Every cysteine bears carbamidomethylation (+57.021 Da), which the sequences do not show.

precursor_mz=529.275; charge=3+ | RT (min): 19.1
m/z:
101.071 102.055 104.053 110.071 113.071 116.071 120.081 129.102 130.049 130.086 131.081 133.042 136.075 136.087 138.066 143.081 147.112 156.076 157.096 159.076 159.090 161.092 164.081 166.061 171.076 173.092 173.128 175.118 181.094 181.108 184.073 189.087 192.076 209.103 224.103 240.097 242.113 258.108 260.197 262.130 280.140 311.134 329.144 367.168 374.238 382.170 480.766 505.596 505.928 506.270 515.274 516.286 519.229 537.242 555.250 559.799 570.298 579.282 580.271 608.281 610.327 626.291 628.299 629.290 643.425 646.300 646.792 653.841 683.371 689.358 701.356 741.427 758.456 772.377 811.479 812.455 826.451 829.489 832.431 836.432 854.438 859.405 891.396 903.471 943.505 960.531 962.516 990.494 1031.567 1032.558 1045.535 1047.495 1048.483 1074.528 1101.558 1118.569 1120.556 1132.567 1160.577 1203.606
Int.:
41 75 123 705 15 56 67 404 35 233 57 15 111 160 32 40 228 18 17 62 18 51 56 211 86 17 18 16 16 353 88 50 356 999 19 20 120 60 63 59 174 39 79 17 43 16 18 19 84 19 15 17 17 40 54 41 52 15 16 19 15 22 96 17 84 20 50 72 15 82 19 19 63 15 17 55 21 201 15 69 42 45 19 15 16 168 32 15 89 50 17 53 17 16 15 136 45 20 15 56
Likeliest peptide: AHASTSAMADRINIK
Chance of being right: 99%
Next best: -
Chemical formula: C65H112N22O22S
Calculated mass: 1584.8042 Da
Bond coverage: 13 of 14
Source protein: Cathepsin Z (CTSZ, Q9UBR2)
Species: Homo sapiens
Measured neutral mass: 1584.803 Da
Order not shown by the fragments: R11-I12
Identified fragments: M immonium (104.05), H immonium (110.07), y1-H2O+ (129.10), y1-NH3+ (130.09), int. AS-CO (131.08), y1+ (147.11), int. AS (159.08), int. ST-CO (161.09), int. ST-H2O (171.08), a2+ (181.11), int. ST (189.09), b2+ (209.10), y2+ (260.20), b3-H2O+ (262.13), b3+ (280.14), b4+ (367.17), y3+ (374.24), y8++ (480.77), y14+++ (505.60), y9++ (516.29), b6-H2O+ (537.24), b6+ (555.25), y10++ (559.80), b7-H2O+ (608.28), y11++ (610.33), b7+ (626.29), y5+ (643.43), y12++ (653.84), y13++ (689.36), y6-NH3+ (741.43), y6+ (758.46), y7-H2O+ (811.48), y7-NH3+ (812.46), y7+ (829.49), y8-NH3+ (943.51), y8+ (960.53), y9+ (1031.57), y10-NH3+ (1101.56)

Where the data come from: Organism of origin: Homo sapiens. The spectra were recorded with HCD fragmentation.